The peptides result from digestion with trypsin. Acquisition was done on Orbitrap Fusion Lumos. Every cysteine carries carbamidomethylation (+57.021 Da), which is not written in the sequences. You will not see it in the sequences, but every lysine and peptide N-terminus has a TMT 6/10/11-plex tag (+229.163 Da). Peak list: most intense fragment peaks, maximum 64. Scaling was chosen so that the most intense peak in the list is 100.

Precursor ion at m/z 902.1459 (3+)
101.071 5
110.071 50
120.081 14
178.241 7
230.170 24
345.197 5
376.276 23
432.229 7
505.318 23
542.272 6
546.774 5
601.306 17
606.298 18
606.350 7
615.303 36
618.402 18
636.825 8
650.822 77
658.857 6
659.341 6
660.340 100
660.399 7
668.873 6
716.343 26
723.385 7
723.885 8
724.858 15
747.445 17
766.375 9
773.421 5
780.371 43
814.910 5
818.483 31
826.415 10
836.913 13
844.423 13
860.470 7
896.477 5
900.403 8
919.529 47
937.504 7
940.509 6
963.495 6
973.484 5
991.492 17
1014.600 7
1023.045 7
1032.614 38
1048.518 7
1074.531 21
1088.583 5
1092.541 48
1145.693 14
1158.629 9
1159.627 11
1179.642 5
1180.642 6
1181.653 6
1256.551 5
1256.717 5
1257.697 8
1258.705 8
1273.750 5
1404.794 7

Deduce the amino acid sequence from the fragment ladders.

A precursor at m/z 902.1459 with charge 3+ means a neutral mass of 2703.416 Da.

y series from the C-terminal end, starting value H2O + H+ (19.018):
y1 376.276: +357.258 = K(+229.16)
y2 505.318: +129.042 = E
y3 618.402: +113.084 = L/I
y4 747.445: +129.043 = E
y5 818.483: +71.038 = A
y6 919.529: +101.046 = T
y7 1032.614: +113.085 = L/I
y8 1145.693: +113.079 = L/I
y9 1273.750: +128.057 = Q
y10 1404.794: +131.044 = M
From the last y ion up to MH+: 1299.63 = residues left unassigned

Take a proton (1.007) as the start and read the b series from the N-terminus:
b1 345.197: +344.190 = D with the terminal +229.16
b2 432.229: +87.032 = S
b4 660.340: +228.111 = a gap that may be D + L/I, or E + V, or M + P (this step gives no order)
b6 844.423: +184.083 = a gap that may be P + S (this step gives no order)
b7 991.492: +147.069 = F
b8 1092.541: +101.049 = T

Given the precursor mass, the b ion at 1092.541 and the y ion at 1404.794 break bonds that are 208.10 apart: a gap that may be A + H (this step gives no order)

Reading, N- to C-terminus: DS<228.111><184.083>FT<208.10>MQLLTAELEK (unresolved stretches are given as masses). L is written for L/I.

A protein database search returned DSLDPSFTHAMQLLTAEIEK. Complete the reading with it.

LD weighs 228.111, for the gap of 228.111.
PS weighs 184.085, for the gap of 184.083.
HA weighs 208.096, for the gap of 208.10.
The whole peptide comes to 2703.420 Da, against 2703.416 measured.

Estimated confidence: secure
Peaks accounted for: Imm-Q at 101.071 | Imm-H at 110.071 | Imm-F at 120.081 | tag ion at 230.170 | b1 at 345.197 | y1 at 376.276 | b2 at 432.229 | y2 at 505.318 | b9-H2O 2+ at 606.298 | b9 2+ at 615.303 | y3 at 618.402 | b10 2+ at 650.822 | b4 at 660.340 | b11 2+ at 716.343 | y4 at 747.445 | b12 2+ at 780.371 | y5 at 818.483 | b6-H2O at 826.415 | b13 2+ at 836.913 | b6 at 844.423 | prec-NH3 3+ at 896.477 | y6 at 919.529 | a7 at 963.495 | b7-H2O at 973.484 | b7 at 991.492 | y7-H2O at 1014.600 | y16 2+ at 1023.045 | y7 at 1032.614 | b8-H2O at 1074.531 | b8 at 1092.541 | y8 at 1145.693 | y9 at 1273.750 | y10 at 1404.794